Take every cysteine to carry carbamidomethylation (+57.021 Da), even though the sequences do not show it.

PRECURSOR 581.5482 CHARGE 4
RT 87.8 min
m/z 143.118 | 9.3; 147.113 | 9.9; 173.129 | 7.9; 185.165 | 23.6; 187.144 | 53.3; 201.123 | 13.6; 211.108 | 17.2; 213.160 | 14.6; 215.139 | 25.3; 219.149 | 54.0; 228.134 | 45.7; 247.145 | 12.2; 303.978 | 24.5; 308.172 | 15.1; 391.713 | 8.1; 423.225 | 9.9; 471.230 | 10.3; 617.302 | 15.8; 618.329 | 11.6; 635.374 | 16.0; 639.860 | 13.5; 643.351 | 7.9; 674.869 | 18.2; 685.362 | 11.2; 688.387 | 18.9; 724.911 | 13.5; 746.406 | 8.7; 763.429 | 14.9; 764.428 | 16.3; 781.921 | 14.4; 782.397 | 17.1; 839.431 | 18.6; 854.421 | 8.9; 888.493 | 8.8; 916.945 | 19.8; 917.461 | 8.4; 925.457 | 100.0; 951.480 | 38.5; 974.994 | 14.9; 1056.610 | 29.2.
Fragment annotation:
ion	m/z
y1	147.113
b2-17	211.108
b2	228.134
y17^3	617.302
y11^2	618.329
y6	643.351
y12^2	674.869
y14^2	781.921
y15^2	839.431
y17-17^2	916.945
y17^2	925.457
y18^2	974.994
Proposed sequence: VQFVGDDDVLNHILDREGGPK 0.90
Modifications: none
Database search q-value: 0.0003
Protein match: Origin recognition complex subunit 2 (ORC2, A6QNM3)
Protein's organism: Bos taurus
Order not shown by the fragments: V1-Q2, G5-D6, D8-V9, N11-D15, R16-P20

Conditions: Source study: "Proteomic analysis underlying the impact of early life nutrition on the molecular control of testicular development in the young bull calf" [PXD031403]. Sample origin: Bos taurus. Enzyme: trypsin. Mass spectrometer Q Exactive, fragmentation HCD.